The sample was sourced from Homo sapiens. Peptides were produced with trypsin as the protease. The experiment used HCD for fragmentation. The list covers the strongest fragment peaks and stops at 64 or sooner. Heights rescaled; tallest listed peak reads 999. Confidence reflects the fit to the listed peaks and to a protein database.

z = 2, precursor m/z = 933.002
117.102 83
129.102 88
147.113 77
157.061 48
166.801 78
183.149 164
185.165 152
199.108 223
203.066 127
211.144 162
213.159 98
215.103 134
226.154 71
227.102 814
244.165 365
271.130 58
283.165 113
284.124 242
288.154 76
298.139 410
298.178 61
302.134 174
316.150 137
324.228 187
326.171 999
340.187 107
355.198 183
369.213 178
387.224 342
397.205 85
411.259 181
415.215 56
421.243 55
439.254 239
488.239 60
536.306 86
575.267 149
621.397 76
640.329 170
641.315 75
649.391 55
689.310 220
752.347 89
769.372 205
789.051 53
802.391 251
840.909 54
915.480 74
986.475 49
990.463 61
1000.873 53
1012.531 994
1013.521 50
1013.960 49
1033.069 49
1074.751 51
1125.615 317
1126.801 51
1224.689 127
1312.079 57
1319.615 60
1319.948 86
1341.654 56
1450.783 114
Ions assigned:
y1+ 147.113
y2+ 244.165
y4+ 488.239
y5+ 575.267
y6+ 689.310
y7+ 802.391
y8+ 915.480
y9+ 1012.531
y10+ 1125.615
y11+ 1224.689
y13+ 1450.783
b2+ 215.103
b3+ 302.134
b4+ 415.215
b6+ 641.315
y1-H2O+ 129.102
y2-H2O+ 226.154
y3-H2O+ 355.198
b3-H2O+ 284.124
b4-H2O+ 397.205
a4+ 387.224
int N[Deamidated]SL-H2O 298.139
int SLP 298.178
int N[Deamidated]SL 316.150
int LPI 324.228
int PEV 326.171
int LPE 340.187
int LPEV 439.254
int PEVLP 536.306
int PILNSD 640.329
int PEVLPI 649.391
Putative IDs:
1) VN[Deamidated]SLPEVLPILNSDEPK | 99%
Elemental formula: C83H137N19O29 | Calculated mass: 1863.9830 Da | Backbone bonds with an ion: 13 of 16 | Taxon: Homo sapiens | Neutral mass: 1863.989 Da | Order not shown by the fragments: V1-N2, P5-E6, D14-E15